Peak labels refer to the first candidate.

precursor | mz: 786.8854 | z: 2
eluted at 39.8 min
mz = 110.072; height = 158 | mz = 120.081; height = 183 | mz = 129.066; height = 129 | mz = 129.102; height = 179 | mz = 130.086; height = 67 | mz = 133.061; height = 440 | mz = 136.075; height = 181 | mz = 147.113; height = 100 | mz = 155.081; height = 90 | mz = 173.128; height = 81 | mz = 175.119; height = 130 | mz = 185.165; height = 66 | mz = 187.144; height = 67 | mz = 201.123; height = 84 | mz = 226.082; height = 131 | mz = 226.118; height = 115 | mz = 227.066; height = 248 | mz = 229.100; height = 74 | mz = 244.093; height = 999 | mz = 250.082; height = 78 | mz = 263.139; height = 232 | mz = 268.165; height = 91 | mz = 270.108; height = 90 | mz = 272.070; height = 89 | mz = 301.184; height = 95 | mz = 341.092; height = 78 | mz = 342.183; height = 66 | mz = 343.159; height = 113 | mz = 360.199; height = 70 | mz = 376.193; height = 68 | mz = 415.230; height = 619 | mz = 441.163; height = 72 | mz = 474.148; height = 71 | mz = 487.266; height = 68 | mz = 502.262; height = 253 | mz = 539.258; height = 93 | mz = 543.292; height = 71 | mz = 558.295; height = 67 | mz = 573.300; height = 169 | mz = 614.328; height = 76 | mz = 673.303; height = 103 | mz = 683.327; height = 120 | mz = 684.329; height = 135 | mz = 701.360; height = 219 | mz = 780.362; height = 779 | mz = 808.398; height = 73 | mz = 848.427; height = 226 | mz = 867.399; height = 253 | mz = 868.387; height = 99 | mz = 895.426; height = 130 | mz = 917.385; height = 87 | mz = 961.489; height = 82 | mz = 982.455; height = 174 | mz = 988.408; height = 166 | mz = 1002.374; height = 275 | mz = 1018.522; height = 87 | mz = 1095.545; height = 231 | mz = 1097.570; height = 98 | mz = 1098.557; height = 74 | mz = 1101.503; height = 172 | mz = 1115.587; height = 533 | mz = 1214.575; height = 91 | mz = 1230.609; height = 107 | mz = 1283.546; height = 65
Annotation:
- imm. F, 120.08
- y1-H2O, 129.10
- y1-NH3, 130.09
- y1, 147.11
- internal PG, 155.08
- b2-H2O, 226.08
- b2-NH3, 227.07
- b2, 244.09
- internal PGL, 268.17
- internal DPG, 270.11
- b3, 343.16
- y4, 415.23
- b4-NH3, 441.16
- y5, 502.26
- internal PGLFQ, 543.29
- y11 2+, 558.30
- y6, 573.30
- internal PGLFQA, 614.33
- y7-NH3, 684.33
- y7, 701.36
- y8, 848.43
- b9-H2O, 982.46
- y11-H2O, 1097.57
- y11-NH3, 1098.56
- y11, 1115.59
- y12, 1230.61
Plausible peptides:
1) DQVDPGLFQASPGNK (confidence 0.99)
Calculated mass: 1571.7580 Da
Backbone bonds with an ion: 9 of 14
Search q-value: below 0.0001
Precursor neutral mass: 1571.756 Da
Order not fixed by the main ion series: D1-Q2, P5-L7, P12-N14

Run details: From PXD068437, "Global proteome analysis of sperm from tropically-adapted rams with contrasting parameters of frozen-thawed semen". Source species: Ovis aries. Experimental condition: strain: hair sheep. Protein cleavage by trypsin. Acquisition instrument: Q Exactive Plus.